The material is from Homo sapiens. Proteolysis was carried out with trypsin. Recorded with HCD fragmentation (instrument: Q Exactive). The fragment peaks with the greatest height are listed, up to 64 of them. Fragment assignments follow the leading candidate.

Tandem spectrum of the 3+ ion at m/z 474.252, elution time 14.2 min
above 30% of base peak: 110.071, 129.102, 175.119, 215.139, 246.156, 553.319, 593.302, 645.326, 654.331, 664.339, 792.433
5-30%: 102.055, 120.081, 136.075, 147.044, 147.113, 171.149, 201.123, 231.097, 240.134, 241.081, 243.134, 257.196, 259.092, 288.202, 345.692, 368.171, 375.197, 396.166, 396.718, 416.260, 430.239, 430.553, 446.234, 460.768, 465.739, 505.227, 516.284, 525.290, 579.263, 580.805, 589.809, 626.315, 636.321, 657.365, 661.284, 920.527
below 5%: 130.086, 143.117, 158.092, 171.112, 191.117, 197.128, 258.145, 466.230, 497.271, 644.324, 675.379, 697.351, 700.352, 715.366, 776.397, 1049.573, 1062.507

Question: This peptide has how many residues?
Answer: Residues: 12.

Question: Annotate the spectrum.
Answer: y1 +R = 175.119, y2 +A = 246.156, y3 +E = 375.197, y4 +A = 446.234, y5 +F = 593.302, y6 +A = 664.339, y7 +K = 792.433, y7^2+ = 396.718, y8 +K = 920.527, y8^2+ = 460.768, y9 +E = 1049.573, y9^2+ = 525.290, y10^2+ +E = 589.809, y11^2+ +E = 654.331, b2 +IE = 243.134, y1-NH3 = 158.092, y9-H2O^2+ = 516.284, y10-H2O^2+ = 580.805, y11-H2O^2+ = 645.326, a2 = 215.139, int EE-CO = 231.097, int EK-H2O = 240.134, int EE-H2O = 241.081, int KK = 257.196, int EK = 258.145, int EE = 259.092, imm E = 102.055, imm F = 120.081

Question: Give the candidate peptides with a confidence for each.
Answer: IEEEKKAFAEAR
Assignment confidence: 99%
Other contenders: none close

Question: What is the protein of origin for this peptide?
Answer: Nexilin (NEXN, Q0ZGT2), residues 337 to 348.